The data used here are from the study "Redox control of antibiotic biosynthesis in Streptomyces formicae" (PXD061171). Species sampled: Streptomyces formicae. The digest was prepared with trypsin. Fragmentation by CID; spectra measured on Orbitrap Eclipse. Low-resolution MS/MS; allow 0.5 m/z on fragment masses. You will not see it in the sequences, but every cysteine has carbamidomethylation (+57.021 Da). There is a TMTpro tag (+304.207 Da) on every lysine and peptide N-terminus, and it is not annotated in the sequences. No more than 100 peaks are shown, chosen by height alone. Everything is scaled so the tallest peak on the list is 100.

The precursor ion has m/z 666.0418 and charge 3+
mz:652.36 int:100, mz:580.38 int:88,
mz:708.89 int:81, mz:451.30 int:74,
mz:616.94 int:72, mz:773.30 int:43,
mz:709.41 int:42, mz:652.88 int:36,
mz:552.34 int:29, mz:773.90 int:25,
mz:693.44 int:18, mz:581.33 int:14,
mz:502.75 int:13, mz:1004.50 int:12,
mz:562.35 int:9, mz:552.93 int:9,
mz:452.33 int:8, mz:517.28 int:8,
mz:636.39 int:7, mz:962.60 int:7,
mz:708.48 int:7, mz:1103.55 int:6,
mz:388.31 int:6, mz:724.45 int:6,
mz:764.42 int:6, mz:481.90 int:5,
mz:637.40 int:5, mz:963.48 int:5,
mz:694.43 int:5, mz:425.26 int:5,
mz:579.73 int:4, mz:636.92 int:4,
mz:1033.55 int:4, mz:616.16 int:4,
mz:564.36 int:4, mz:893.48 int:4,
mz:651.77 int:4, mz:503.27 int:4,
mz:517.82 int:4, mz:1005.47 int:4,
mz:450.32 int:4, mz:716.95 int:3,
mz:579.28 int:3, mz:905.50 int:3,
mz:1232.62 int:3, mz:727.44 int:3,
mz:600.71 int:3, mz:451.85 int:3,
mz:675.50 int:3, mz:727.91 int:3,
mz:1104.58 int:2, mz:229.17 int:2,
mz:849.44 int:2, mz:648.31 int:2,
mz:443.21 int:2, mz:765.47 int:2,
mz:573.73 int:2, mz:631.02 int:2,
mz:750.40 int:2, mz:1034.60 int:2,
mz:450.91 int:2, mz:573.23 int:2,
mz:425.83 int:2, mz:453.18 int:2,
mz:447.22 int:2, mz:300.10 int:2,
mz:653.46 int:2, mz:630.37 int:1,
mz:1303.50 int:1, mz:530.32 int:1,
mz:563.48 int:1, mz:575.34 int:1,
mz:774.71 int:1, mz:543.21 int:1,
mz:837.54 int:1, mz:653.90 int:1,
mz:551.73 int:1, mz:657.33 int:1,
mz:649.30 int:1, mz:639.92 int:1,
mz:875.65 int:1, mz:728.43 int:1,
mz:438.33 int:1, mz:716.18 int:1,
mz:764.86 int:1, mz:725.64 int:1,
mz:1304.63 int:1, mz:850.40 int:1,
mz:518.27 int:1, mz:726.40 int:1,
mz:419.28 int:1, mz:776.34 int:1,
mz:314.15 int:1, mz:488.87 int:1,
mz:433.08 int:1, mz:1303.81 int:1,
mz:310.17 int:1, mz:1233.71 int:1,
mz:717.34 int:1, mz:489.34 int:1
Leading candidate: GEGIDEVVEALEK [99%]
Calculated mass: 1995.1021 Da; Precursor error: +0.7 ppm; Share of listed intensity explained: 66%; Backbone bonds with an ion: 7 of 12; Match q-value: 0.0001; Residues the ladder does not order: G1-E6
Marked peaks: 451.30 = y1 | 502.75 = b7(2+) | 552.34 = b8(2+) | 562.35 = y2-18 | 563.48 = y2-18 M+1 | 580.38 = y2 | 581.33 = y2 M+1 | 616.94 = b9(2+) | 652.36 = b10(2+) | 675.50 = y3-18 | 693.44 = y3 | 694.43 = y3 M+1 | 708.89 = b11(2+) | 764.42 = y4 | 773.30 = b12(2+) | 893.48 = y5 | 905.50 = b6 | 1004.50 = b7 | 1005.47 = b7 M+1 | 1103.55 = b8 | 1104.58 = b8 M+1 | 1232.62 = b9 | 1233.71 = b9 M+1